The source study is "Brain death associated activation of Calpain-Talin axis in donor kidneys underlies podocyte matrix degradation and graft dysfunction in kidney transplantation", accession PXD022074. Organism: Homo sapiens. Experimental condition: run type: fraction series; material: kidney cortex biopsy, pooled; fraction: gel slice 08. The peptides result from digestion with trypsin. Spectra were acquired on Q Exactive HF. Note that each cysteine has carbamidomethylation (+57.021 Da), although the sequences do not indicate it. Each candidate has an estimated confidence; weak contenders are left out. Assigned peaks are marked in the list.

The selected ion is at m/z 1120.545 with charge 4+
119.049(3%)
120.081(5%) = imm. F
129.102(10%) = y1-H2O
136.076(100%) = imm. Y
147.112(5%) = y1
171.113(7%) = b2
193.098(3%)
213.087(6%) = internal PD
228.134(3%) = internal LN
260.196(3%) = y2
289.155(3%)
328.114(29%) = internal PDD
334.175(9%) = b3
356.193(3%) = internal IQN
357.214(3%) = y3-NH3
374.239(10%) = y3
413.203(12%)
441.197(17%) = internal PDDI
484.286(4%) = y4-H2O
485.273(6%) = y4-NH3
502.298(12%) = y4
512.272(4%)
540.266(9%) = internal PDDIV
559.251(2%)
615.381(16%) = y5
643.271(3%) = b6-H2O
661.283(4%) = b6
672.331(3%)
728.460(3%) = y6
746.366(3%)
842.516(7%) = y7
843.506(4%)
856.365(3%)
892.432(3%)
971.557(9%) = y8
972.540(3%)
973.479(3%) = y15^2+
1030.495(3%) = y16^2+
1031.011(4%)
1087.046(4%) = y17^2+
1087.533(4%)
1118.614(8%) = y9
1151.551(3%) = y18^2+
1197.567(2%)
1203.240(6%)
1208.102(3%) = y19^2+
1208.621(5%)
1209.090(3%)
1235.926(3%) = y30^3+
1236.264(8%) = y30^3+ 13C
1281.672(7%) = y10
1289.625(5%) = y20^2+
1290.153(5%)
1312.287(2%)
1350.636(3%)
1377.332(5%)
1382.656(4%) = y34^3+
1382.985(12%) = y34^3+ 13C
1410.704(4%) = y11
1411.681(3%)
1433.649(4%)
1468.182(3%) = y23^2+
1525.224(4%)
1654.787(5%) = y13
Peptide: IGYPDDIVSNDNKLNNEYLELNYKEDEYFENIIQNLK
Probability: 0.99
PTMs: none; Elemental formula: C200H300N48O69; Cleavages seen: 23 of 36; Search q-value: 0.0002; Species: Homo sapiens; Measured neutral mass: 4478.151 Da; Residues whose order the peaks leave open: I1-G2, P4-D6, V8-L14, N15-E17, Y23-K24, E25-D26